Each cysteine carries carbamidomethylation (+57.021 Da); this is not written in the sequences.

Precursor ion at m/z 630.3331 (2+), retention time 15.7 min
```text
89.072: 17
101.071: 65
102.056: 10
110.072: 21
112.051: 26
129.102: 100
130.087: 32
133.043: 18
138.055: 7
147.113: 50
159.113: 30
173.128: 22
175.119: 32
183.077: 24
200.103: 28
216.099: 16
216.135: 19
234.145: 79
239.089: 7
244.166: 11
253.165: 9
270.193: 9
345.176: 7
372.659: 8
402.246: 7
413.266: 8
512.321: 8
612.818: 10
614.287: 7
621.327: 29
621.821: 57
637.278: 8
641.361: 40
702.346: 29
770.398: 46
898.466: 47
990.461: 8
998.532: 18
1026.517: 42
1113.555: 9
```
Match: IRELEEQQSK (99%)
Elemental formula: C52H90N16O20 | Calculated monoisotopic mass: 1258.6517 Da | Error: -0.1 ppm | Share of listed intensity explained: 69%
Ion assignments: 147.113 y1 | 234.145 y2 | 990.461 y8 | 270.193 b2 | 512.321 b4 | 641.361 b5 | 770.398 b6 | 898.466 b7 | 1026.517 b8 | 1113.555 b9 | 129.102 y1-H2O | 130.087 y1-NH3 | 216.135 y2-H2O | 345.176 y3-NH3 | 253.165 b2-NH3 | 998.532 a8 | 621.327 p-H2O++ | 621.821 p-NH3++ | 216.099 int. QS | 101.071 Q immonium | 102.056 E immonium

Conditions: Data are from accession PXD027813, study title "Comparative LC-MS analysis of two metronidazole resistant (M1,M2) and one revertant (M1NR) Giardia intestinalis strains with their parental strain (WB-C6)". Sample organism: Giardia lamblia ATCC 50803. Sample conditions: material: trophozoite cells; medium: TYI-S-33; strain: WB-C6; genotype: parental, metronidazole sensitive. Peptides were generated by digestion with trypsin. Acquisition: HCD on Q Exactive Plus.